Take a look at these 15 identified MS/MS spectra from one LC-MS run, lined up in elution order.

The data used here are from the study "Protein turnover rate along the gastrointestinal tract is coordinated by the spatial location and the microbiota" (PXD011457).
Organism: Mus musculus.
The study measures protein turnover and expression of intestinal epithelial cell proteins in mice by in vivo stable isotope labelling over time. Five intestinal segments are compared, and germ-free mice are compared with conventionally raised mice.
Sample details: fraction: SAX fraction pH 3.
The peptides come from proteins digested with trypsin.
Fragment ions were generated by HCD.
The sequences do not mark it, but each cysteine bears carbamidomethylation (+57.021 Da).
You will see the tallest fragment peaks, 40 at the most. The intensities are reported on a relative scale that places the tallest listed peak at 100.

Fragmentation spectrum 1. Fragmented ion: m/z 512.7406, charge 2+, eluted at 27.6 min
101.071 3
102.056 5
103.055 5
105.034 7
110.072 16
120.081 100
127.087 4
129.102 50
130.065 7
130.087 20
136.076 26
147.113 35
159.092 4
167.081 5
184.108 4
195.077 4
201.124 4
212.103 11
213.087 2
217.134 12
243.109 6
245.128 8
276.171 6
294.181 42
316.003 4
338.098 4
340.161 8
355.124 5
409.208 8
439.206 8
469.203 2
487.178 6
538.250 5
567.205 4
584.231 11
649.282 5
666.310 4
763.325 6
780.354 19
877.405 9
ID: FPNQEDFK
Confidence: secure
Runners-up: none
Modifications: none
Calculated monoisotopic mass: 1023.4662 Da
Measured neutral mass: 1023.467 Da
Order not fixed by the main ion series: none
Fragment ions:
101.071 3 imm. Q
102.056 5 imm. E
103.055 5 ?
105.034 7 ?
110.072 16 ?
120.081 100 imm. F
127.087 4 ?
129.102 50 y1-H2O
130.065 7 ?
130.087 20 y1-NH3
136.076 26 ?
147.113 35 y1
159.092 4 ?
167.081 5 ?
184.108 4 int PN-CO
195.077 4 ?
201.124 4 ?
212.103 11 int PN
213.087 2 ?
217.134 12 a2
243.109 6 int NQ
245.128 8 b2
276.171 6 y2-H2O
294.181 42 y2
316.003 4 ?
338.098 4 ?
340.161 8 int PNQ
355.124 5 ?
409.208 8 y3
439.206 8 y7++
469.203 2 int PNQE
487.178 6 int NQED
538.250 5 y4
567.205 4 ?
584.231 11 int PNQED
649.282 5 y5-NH3
666.310 4 y5
763.325 6 y6-NH3
780.354 19 y6
877.405 9 y7

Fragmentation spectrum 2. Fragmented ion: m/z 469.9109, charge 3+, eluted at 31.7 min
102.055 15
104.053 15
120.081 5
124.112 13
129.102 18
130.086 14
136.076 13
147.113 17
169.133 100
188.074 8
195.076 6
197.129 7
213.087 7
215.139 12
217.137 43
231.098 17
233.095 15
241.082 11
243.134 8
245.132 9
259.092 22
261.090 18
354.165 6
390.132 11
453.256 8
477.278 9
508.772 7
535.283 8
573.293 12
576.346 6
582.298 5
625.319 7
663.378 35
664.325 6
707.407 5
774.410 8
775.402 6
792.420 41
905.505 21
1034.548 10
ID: LMEELESVRSSK
Confidence: secure
Runners-up: none
Modifications: none
Calculated monoisotopic mass: 1406.7075 Da
Measured neutral mass: 1406.711 Da
Order not fixed by the main ion series: L1-M2, R9-S11
Fragment ions:
102.055 15 imm. E
104.053 15 imm. M
120.081 5 ?
124.112 13 ?
129.102 18 y1-H2O
130.086 14 y1-NH3
136.076 13 ?
147.113 17 y1
169.133 100 ?
188.074 8 ?
195.076 6 ?
197.129 7 ?
213.087 7 ?
215.139 12 int EL-CO
217.137 43 a2
231.098 17 int EE-CO
233.095 15 int ME-CO
241.082 11 int EE-H2O
243.134 8 int EL
245.132 9 b2
259.092 22 int EE
261.090 18 int ME
354.165 6 ?
390.132 11 int MEE
453.256 8 y8++
477.278 9 y4
508.772 7 y9-H2O++
535.283 8 ?
573.293 12 y10-H2O++
576.346 6 y5
582.298 5 y10++
625.319 7 ?
663.378 35 y6
664.325 6 ?
707.407 5 ?
774.410 8 y7-H2O
775.402 6 ?
792.420 41 y7
905.505 21 y8
1034.548 10 y9

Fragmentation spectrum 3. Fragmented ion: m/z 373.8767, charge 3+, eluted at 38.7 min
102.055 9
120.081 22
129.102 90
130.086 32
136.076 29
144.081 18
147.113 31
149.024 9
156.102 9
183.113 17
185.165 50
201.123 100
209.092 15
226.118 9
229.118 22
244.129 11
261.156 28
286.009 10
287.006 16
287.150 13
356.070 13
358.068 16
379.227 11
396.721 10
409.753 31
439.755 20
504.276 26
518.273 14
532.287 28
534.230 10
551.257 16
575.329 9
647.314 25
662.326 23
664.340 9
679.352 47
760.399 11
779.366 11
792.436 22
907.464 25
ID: VLDIFRDNK
Confidence: secure
Runners-up: none
Modifications: none
Calculated monoisotopic mass: 1118.6084 Da
Measured neutral mass: 1118.608 Da
Order not fixed by the main ion series: V1-L2, R6-D7
Fragment ions:
102.055 9 ?
120.081 22 imm. F
129.102 90 y1-H2O
130.086 32 y1-NH3
136.076 29 ?
144.081 18 ?
147.113 31 y1
149.024 9 ?
156.102 9 ?
183.113 17 ?
185.165 50 a2
201.123 100 ?
209.092 15 ?
226.118 9 ?
229.118 22 ?
244.129 11 y2-NH3
261.156 28 y2
286.009 10 ?
287.006 16 ?
287.150 13 ?
356.070 13 ?
358.068 16 ?
379.227 11 ?
396.721 10 y6++
409.753 31 ?
439.755 20 ?
504.276 26 ?
518.273 14 ?
532.287 28 y4
534.230 10 ?
551.257 16 ?
575.329 9 ?
647.314 25 ?
662.326 23 y5-NH3
664.340 9 ?
679.352 47 y5
760.399 11 ?
779.366 11 ?
792.436 22 y6
907.464 25 y7

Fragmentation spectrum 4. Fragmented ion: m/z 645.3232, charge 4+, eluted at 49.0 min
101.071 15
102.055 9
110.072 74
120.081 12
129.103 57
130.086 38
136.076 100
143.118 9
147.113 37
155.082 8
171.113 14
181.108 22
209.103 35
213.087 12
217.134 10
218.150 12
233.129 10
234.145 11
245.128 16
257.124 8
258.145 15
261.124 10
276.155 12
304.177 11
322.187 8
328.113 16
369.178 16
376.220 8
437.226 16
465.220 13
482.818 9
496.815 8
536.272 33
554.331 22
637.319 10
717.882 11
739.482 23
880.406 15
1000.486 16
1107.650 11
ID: LRVKIEPGVDPDDTYNETPYEK
Confidence: probable
Runners-up: none
Modifications: none
Calculated monoisotopic mass: 2577.2599 Da
Measured neutral mass: 2577.264 Da
Order not fixed by the main ion series: L1-E6, P7-V9, P11-D13, T14-Y15, N16-E17, P19-Y20
Fragment ions:
101.071 15 ?
102.055 9 imm. E
110.072 74 ?
120.081 12 ?
129.103 57 y1-H2O
130.086 38 y1-NH3
136.076 100 imm. Y
143.118 9 ?
147.113 37 y1
155.082 8 int PG
171.113 14 ?
181.108 22 ?
209.103 35 ?
213.087 12 int DP
217.134 10 ?
218.150 12 ?
233.129 10 int PY-CO
234.145 11 ?
245.128 16 ?
257.124 8 ?
258.145 15 y2-H2O
261.124 10 int PY
276.155 12 y2
304.177 11 ?
322.187 8 ?
328.113 16 int DPD
369.178 16 int PGVD
376.220 8 ?
437.226 16 ?
465.220 13 ?
482.818 9 ?
496.815 8 b9++
536.272 33 y4
554.331 22 b10++
637.319 10 y5
717.882 11 b13++
739.482 23 b6
880.406 15 y7
1000.486 16 ?
1107.650 11 b10

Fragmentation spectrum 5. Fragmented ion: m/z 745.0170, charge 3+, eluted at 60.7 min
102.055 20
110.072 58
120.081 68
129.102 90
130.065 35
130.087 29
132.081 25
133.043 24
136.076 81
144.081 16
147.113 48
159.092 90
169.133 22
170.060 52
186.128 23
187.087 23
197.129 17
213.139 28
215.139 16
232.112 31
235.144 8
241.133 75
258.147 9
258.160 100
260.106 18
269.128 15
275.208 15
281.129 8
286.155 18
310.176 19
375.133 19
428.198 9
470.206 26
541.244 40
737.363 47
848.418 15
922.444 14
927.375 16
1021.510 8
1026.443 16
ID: WVCVDCVHGVVGQPVACYK
Confidence: probable
Runners-up: none
Modifications: only the fixed ones
Calculated monoisotopic mass: 2232.0278 Da
Measured neutral mass: 2232.029 Da
Order not fixed by the main ion series: W1-V2, C3-V10, G12-Q13, P14-V15
Fragment ions:
102.055 20 ?
110.072 58 imm. H
120.081 68 ?
129.102 90 y1-H2O
130.065 35 ?
130.087 29 y1-NH3
132.081 25 ?
133.043 24 imm. C(cam)
136.076 81 imm. Y
144.081 16 ?
147.113 48 y1
159.092 90 imm. W
169.133 22 int PV-CO
170.060 52 ?
186.128 23 ?
187.087 23 ?
197.129 17 int PV
213.139 28 ?
215.139 16 ?
232.112 31 int VC-CO
235.144 8 ?
241.133 75 ?
258.147 9 ?
258.160 100 a2
260.106 18 int VC
269.128 15 ?
275.208 15 ?
281.129 8 ?
286.155 18 b2
310.176 19 y2
375.133 19 int CVD
428.198 9 int PVAC
470.206 26 y3
541.244 40 y4
737.363 47 y6
848.418 15 ?
922.444 14 y8
927.375 16 ?
1021.510 8 y9
1026.443 16 ?

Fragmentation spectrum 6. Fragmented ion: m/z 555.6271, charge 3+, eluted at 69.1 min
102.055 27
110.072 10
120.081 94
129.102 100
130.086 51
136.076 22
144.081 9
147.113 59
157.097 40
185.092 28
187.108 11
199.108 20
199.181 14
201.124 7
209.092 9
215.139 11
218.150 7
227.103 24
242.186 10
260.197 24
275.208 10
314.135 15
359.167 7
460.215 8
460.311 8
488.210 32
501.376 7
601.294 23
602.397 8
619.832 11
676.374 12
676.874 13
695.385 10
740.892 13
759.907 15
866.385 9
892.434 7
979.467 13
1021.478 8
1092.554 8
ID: SPELLARYCDSLLK
Confidence: probable
Runners-up: none
Modifications: only the fixed ones
Calculated monoisotopic mass: 1663.8603 Da
Measured neutral mass: 1663.859 Da
Order not fixed by the main ion series: S1-P2, L5-D10, S11-L12
Fragment ions:
102.055 27 imm. E
110.072 10 ?
120.081 94 ?
129.102 100 y1-H2O
130.086 51 y1-NH3
136.076 22 imm. Y
144.081 9 ?
147.113 59 y1
157.097 40 a2
185.092 28 b2
187.108 11 ?
199.108 20 ?
199.181 14 ?
201.124 7 ?
209.092 9 ?
215.139 11 ?
218.150 7 ?
227.103 24 ?
242.186 10 y2-H2O
260.197 24 y2
275.208 10 ?
314.135 15 b3
359.167 7 ?
460.215 8 ?
460.311 8 y4
488.210 32 ?
501.376 7 ?
601.294 23 ?
602.397 8 ?
619.832 11 y10++
676.374 12 y11++
676.874 13 y11++ M+1
695.385 10 ?
740.892 13 y12++
759.907 15 ?
866.385 9 ?
892.434 7 ?
979.467 13 ?
1021.478 8 ?
1092.554 8 ?

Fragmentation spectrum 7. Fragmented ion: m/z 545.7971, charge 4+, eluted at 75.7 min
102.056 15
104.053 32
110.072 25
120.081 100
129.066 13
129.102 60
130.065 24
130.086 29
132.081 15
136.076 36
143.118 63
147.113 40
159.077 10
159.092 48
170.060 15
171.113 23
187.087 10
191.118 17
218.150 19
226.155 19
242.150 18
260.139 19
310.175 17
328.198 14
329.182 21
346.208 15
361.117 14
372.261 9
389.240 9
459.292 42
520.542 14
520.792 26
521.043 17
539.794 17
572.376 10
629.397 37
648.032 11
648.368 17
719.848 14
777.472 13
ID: MNDPRKNPALWDLGIIQAK
Confidence: probable
Runners-up: none
Modifications: none
Calculated monoisotopic mass: 2179.1572 Da
Measured neutral mass: 2179.159 Da
Order not fixed by the main ion series: M1-D3, P4-D12
Fragment ions:
102.056 15 ?
104.053 32 imm. M
110.072 25 ?
120.081 100 ?
129.066 13 ?
129.102 60 y1-H2O
130.065 24 ?
130.086 29 y1-NH3
132.081 15 ?
136.076 36 ?
143.118 63 ?
147.113 40 y1
159.077 10 ?
159.092 48 imm. W
170.060 15 ?
171.113 23 ?
187.087 10 ?
191.118 17 ?
218.150 19 y2
226.155 19 ?
242.150 18 ?
260.139 19 ?
310.175 17 ?
328.198 14 y3-H2O
329.182 21 y3-NH3
346.208 15 y3
361.117 14 b3
372.261 9 ?
389.240 9 ?
459.292 42 y4
520.542 14 ?
520.792 26 ?
521.043 17 ?
539.794 17 ?
572.376 10 y5
629.397 37 y6
648.032 11 ?
648.368 17 ?
719.848 14 b12++
777.472 13 ?

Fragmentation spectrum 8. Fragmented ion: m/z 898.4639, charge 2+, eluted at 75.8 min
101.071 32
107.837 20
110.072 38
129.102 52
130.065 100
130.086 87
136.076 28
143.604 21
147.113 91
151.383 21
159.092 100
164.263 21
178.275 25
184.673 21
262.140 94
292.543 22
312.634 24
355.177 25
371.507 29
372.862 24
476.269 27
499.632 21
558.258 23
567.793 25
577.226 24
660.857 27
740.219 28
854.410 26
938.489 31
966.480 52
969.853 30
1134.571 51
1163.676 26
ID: [+42.0106]-MEHGLRSIPAWTLDK
Confidence: probable
Runners-up: none
Modifications: acetylation on the N-terminus
Calculated monoisotopic mass: 1794.9087 Da
Measured neutral mass: 1794.913 Da
Order not fixed by the main ion series: M1-I8, P9-A10, T12-L13
Fragment ions:
101.071 32 ?
107.837 20 ?
110.072 38 imm. H
129.102 52 y1-H2O
130.065 100 ?
130.086 87 y1-NH3
136.076 28 ?
143.604 21 ?
147.113 91 y1
151.383 21 ?
159.092 100 imm. W
164.263 21 ?
178.275 25 ?
184.673 21 ?
262.140 94 y2
292.543 22 ?
312.634 24 ?
355.177 25 int PAW
371.507 29 ?
372.862 24 ?
476.269 27 y4
499.632 21 ?
558.258 23 ?
567.793 25 b10++
577.226 24 ?
660.857 27 ?
740.219 28 ?
854.410 26 ?
938.489 31 a8
966.480 52 b8
969.853 30 ?
1134.571 51 b10
1163.676 26 ?

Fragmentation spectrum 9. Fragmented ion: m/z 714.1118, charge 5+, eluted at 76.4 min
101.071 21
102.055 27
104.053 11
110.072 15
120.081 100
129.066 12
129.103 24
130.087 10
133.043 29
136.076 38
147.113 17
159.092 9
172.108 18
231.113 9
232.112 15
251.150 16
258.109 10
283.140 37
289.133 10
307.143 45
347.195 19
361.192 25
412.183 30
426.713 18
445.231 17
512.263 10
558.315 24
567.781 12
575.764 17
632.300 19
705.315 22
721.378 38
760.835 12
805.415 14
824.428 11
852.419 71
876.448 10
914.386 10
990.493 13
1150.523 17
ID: LHGHLYMPGQEFTNDCEQCVCNAGRWVCK
Confidence: secure
Runners-up: none
Modifications: only the fixed ones
Calculated monoisotopic mass: 3565.5206 Da
Measured neutral mass: 3565.523 Da
Order not fixed by the main ion series: L1-H2, G3-H4, P8-Q10, F12-Q18, C19-V20, G24-V27
Fragment ions:
101.071 21 imm. Q
102.055 27 imm. E
104.053 11 imm. M
110.072 15 imm. H
120.081 100 imm. F
129.066 12 int AG
129.103 24 y1-H2O
130.087 10 y1-NH3
133.043 29 imm. C(cam)
136.076 38 imm. Y
147.113 17 y1
159.092 9 imm. W
172.108 18 ?
231.113 9 ?
232.112 15 ?
251.150 16 b2
258.109 10 int QE
283.140 37 int PGQ
289.133 10 y2-H2O
307.143 45 y2
347.195 19 ?
361.192 25 b6++
412.183 30 int PGQE
426.713 18 b7++
445.231 17 b4
512.263 10 ?
558.315 24 b5
567.781 12 b10++
575.764 17 y9++
632.300 19 b11++
705.315 22 y11++
721.378 38 b6
760.835 12 y12-NH3++
805.415 14 y6
824.428 11 a7
852.419 71 b7
876.448 10 y7
914.386 10 ?
990.493 13 y8
1150.523 17 y9

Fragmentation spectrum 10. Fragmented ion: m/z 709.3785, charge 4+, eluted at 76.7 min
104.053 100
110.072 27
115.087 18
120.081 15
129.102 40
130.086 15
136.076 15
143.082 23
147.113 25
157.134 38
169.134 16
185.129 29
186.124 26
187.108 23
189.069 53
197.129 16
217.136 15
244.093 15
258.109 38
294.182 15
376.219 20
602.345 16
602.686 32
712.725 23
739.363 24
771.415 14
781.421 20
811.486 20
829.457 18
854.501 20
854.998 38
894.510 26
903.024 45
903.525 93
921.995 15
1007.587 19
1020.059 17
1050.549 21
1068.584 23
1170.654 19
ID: AADVENVPPVISTPHHYLISIYRDK
Confidence: probable
Runners-up: none
Modifications: none
Calculated monoisotopic mass: 2833.4763 Da
Measured neutral mass: 2833.485 Da
Order not fixed by the main ion series: V4-V7, P9-V10, I11-T13, P14-H16, S20-D24
Fragment ions:
104.053 100 ?
110.072 27 imm. H
115.087 18 a2
120.081 15 ?
129.102 40 y1-H2O
130.086 15 y1-NH3
136.076 15 imm. Y
143.082 23 b2
147.113 25 y1
157.134 38 ?
169.134 16 ?
185.129 29 ?
186.124 26 ?
187.108 23 ?
189.069 53 ?
197.129 16 ?
217.136 15 ?
244.093 15 ?
258.109 38 b3
294.182 15 int VPP
376.219 20 ?
602.345 16 ?
602.686 32 ?
712.725 23 y18+++
739.363 24 ?
771.415 14 y12++
781.421 20 y6
811.486 20 ?
829.457 18 ?
854.501 20 ?
854.998 38 ?
894.510 26 y7
903.024 45 ?
903.525 93 ?
921.995 15 y15++
1007.587 19 y8
1020.059 17 y17++
1050.549 21 ?
1068.584 23 y18++
1170.654 19 y9

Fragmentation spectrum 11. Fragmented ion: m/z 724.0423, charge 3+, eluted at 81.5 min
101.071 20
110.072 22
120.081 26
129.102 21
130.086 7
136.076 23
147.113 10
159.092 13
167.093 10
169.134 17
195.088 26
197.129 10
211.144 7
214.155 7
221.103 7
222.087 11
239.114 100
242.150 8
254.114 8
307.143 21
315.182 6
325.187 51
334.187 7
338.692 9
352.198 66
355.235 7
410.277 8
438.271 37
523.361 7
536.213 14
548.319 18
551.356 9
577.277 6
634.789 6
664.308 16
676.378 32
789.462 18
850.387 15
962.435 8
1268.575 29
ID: THLPVQLLPSSFWKNDCK
Confidence: secure
Runners-up: none
Modifications: only the fixed ones
Calculated monoisotopic mass: 2169.1041 Da
Measured neutral mass: 2169.105 Da
Order not fixed by the main ion series: T1-H2, P4-V5, P9-F12, N15-D16
Fragment ions:
101.071 20 imm. Q
110.072 22 imm. H
120.081 26 imm. F
129.102 21 y1-H2O
130.086 7 y1-NH3
136.076 23 ?
147.113 10 y1
159.092 13 imm. W
167.093 10 ?
169.134 17 int PV-CO
195.088 26 ?
197.129 10 int PV
211.144 7 int LP
214.155 7 int QL-CO
221.103 7 b2-H2O
222.087 11 ?
239.114 100 b2
242.150 8 int QL
254.114 8 ?
307.143 21 y2
315.182 6 int WK
325.187 51 int PVQ
334.187 7 b3-H2O
338.692 9 b6++
352.198 66 b3
355.235 7 int QLL
410.277 8 ?
438.271 37 int LPVQ
523.361 7 ?
536.213 14 y4
548.319 18 b5
551.356 9 int PVQLL
577.277 6 ?
634.789 6 y10++
664.308 16 y5
676.378 32 b6
789.462 18 b7
850.387 15 y6
962.435 8 ?
1268.575 29 y10

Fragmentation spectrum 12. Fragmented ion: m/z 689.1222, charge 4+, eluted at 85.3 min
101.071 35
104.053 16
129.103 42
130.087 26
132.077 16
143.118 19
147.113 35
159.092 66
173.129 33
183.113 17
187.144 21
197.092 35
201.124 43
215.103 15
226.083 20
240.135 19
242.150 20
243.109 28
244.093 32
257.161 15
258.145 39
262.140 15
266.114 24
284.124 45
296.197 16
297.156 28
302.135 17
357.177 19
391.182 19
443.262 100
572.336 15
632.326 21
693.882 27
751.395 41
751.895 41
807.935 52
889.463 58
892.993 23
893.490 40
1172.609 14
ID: LSLQDAVNQGLIDQDMATRLKPAQK
Confidence: probable
Runners-up: none
Modifications: none
Calculated monoisotopic mass: 2752.4542 Da
Measured neutral mass: 2752.460 Da
Order not fixed by the main ion series: L1-S2, L3-Q9, G10-L11, Q14-D15, M16-K21, P22-Q24
Fragment ions:
101.071 35 imm. Q
104.053 16 imm. M
129.103 42 y1-H2O
130.087 26 y1-NH3
132.077 16 ?
143.118 19 ?
147.113 35 y1
159.092 66 ?
173.129 33 a2
183.113 17 b2-H2O
187.144 21 ?
197.092 35 ?
201.124 43 b2
215.103 15 ?
226.083 20 ?
240.135 19 ?
242.150 20 int LQ
243.109 28 int NQ
244.093 32 int QD
257.161 15 y2-H2O
258.145 39 y2-NH3
262.140 15 ?
266.114 24 ?
284.124 45 ?
296.197 16 b3-H2O
297.156 28 int PAQ
302.135 17 ?
357.177 19 int LQD
391.182 19 ?
443.262 100 y4
572.336 15 y10++
632.326 21 ?
693.882 27 y12++
751.395 41 y13++
751.895 41 y13++ M+1
807.935 52 y14++
889.463 58 ?
892.993 23 y16++
893.490 40 y16++ M+1
1172.609 14 ?

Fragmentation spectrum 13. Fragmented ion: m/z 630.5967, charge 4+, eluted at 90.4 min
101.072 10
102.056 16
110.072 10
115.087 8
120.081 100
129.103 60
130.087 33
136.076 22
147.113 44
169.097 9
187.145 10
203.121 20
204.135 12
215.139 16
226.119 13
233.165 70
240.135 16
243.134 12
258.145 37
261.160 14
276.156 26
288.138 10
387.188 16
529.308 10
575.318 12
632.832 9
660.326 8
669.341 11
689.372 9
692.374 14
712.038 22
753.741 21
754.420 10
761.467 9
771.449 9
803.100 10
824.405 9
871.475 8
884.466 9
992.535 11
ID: LFTIRGTPQQIDYARQLIEEK
Confidence: probable
Runners-up: none
Modifications: none
Calculated monoisotopic mass: 2518.3544 Da
Measured neutral mass: 2518.358 Da
Order not fixed by the main ion series: L1-F2, T3-Q10, Y13-E19
Fragment ions:
101.072 10 imm. Q
102.056 16 imm. E
110.072 10 ?
115.087 8 ?
120.081 100 imm. F
129.103 60 y1-H2O
130.087 33 y1-NH3
136.076 22 imm. Y
147.113 44 y1
169.097 9 ?
187.145 10 int TI-CO
203.121 20 ?
204.135 12 ?
215.139 16 int TI
226.119 13 int PQ
233.165 70 a2
240.135 16 ?
243.134 12 int IE
258.145 37 y2-H2O
261.160 14 b2
276.156 26 y2
288.138 10 ?
387.188 16 y3-H2O
529.308 10 ?
575.318 12 y9++
632.832 9 y10++
660.326 8 ?
669.341 11 ?
689.372 9 y11++
692.374 14 ?
712.038 22 ?
753.741 21 y19+++
754.420 10 ?
761.467 9 ?
771.449 9 b7-H2O
803.100 10 ?
824.405 9 ?
871.475 8 ?
884.466 9 ?
992.535 11 b17-H2O++

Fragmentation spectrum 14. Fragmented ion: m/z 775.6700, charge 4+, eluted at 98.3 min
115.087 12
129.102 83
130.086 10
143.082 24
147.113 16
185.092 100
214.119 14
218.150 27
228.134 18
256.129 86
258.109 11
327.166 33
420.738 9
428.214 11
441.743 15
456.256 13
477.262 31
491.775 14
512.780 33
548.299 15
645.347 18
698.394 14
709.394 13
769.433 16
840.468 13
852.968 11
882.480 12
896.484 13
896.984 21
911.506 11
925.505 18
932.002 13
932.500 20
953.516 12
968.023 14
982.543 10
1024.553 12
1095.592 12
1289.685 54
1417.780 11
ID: [+42.0106]-AAAATGLRQAAAAAASTSVKPIFSRDLNEAK
Confidence: secure
Runners-up: none
Modifications: acetylation on the N-terminus
Calculated monoisotopic mass: 3098.6473 Da
Measured neutral mass: 3098.651 Da
Order not fixed by the main ion series: A1-A2, G6-Q9, T17-V19, P21-E29
Fragment ions:
115.087 12 int AA-CO
129.102 83 y1-H2O
130.086 10 y1-NH3
143.082 24 int AA
147.113 16 y1
185.092 100 b2
214.119 14 int AAA
218.150 27 y2
228.134 18 a3
256.129 86 b3
258.109 11 ?
327.166 33 b4
420.738 9 ?
428.214 11 b5
441.743 15 b9++
456.256 13 ?
477.262 31 b10++
491.775 14 ?
512.780 33 b11++
548.299 15 b12++
645.347 18 y11++
698.394 14 ?
709.394 13 y12++
769.433 16 ?
840.468 13 ?
852.968 11 y15++
882.480 12 b9
896.484 13 y16++
896.984 21 b20-H2O++
911.506 11 ?
925.505 18 ?
932.002 13 y17++
932.500 20 y17++ M+1
953.516 12 b10
968.023 14 ?
982.543 10 ?
1024.553 12 b11
1095.592 12 b12
1289.685 54 y11
1417.780 11 y12

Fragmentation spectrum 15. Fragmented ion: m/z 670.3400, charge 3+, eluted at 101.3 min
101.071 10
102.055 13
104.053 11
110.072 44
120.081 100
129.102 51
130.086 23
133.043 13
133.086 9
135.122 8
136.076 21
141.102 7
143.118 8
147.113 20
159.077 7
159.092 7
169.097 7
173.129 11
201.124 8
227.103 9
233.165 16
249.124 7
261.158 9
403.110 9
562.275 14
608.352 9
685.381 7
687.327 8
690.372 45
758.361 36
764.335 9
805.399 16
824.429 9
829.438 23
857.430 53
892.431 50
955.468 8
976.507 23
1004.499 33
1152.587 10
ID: GDGMRGLAVFISDIRNCK
Confidence: secure
Runners-up: none
Modifications: only the fixed ones
Calculated monoisotopic mass: 2007.9983 Da
Measured neutral mass: 2007.998 Da
Order not fixed by the main ion series: G1-L7, I14-C17
Fragment ions:
101.071 10 ?
102.055 13 ?
104.053 11 imm. M
110.072 44 ?
120.081 100 imm. F
129.102 51 y1-H2O
130.086 23 y1-NH3
133.043 13 imm. C(cam)
133.086 9 ?
135.122 8 ?
136.076 21 ?
141.102 7 ?
143.118 8 ?
147.113 20 y1
159.077 7 ?
159.092 7 ?
169.097 7 ?
173.129 11 int IS-CO
201.124 8 int IS
227.103 9 ?
233.165 16 int FI-CO
249.124 7 ?
261.158 9 int FI
403.110 9 ?
562.275 14 ?
608.352 9 ?
685.381 7 ?
687.327 8 b7
690.372 45 y5
758.361 36 b8
764.335 9 ?
805.399 16 y6
824.429 9 ?
829.438 23 a9
857.430 53 b9
892.431 50 y7
955.468 8 ?
976.507 23 a10
1004.499 33 b10
1152.587 10 y9